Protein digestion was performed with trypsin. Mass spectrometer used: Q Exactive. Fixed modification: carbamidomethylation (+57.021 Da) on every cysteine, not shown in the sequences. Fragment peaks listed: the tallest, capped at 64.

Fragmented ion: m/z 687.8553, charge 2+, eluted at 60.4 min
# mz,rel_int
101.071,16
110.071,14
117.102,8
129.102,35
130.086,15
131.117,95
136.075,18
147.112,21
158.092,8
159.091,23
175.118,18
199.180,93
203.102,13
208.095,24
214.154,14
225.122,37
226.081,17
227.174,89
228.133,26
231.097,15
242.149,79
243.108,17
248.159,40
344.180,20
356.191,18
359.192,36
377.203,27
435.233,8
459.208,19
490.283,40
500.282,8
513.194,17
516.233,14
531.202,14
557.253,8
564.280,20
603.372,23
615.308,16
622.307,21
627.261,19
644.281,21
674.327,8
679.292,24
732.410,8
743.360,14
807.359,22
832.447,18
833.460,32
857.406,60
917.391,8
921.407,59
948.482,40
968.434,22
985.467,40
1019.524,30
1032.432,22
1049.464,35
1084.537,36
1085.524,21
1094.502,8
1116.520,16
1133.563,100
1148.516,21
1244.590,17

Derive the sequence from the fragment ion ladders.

The 2+ precursor ion, m/z 687.8553, has neutral mass 1373.696 Da.

Reading the y ions from the C-terminus, with water plus a proton (19.018) as the start:
y1 147.112: +128.094 = K
y2 248.159: +101.047 = T
y3 377.203: +129.044 = E
y4 490.283: +113.080 = L/I
y5 603.372: +113.089 = L/I
y6 732.410: +129.038 = E
y7 833.460: +101.050 = T
y8 948.482: +115.022 = D
y9 1019.524: +71.042 = A
y10 1133.563: +114.039 = N
The whole peptide (MH+) lies 241.14 above the last y ion, matching tentatively L/I + Q, order unknown

b ladder, read from the N-terminal end, beginning with a proton (1.007):
b2 242.149: +241.142 = tentatively L/I + Q, order unknown
b3 356.191: +114.042 = N

Result: {241.142}NADTELLETK, incomplete where a mass is shown. Any L could be I.

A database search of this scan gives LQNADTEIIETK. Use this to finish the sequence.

241.142: LQ, 241.143 by calculation
Whole peptide: calculated 1373.704 Da, measured 1373.696.

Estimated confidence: 0.90
Peak identities: 147.112 = y1 +K; 248.159 = y2 +T; 377.203 = y3 +E; 490.283 = y4 +I; 603.372 = y5 +I; 732.410 = y6 +E; 833.460 = y7 +T; 948.482 = y8 +D; 1019.524 = y9 +A; 1133.563 = y10 +N; 242.149 = b2 +LQ; 356.191 = b3 +N; 129.102 = y1-H2O; 130.086 = y1-NH3; 359.192 = y3-H2O; 1244.590 = y11-NH3; 622.307 = y11-H2O^2; 225.122 = b2-NH3; 214.154 = a2; 344.180 = internal TEI; 459.208 = internal DTEI; 101.071 = Imm-Q
Probable co-eluting peptide: LLVQNQDEM(ox)LR (2+), giving 175.118 = y1; 227.174 = b2; 435.233 = y3; 564.280 = y4; 807.359 = y6; 921.407 = y7; 1049.464 = y8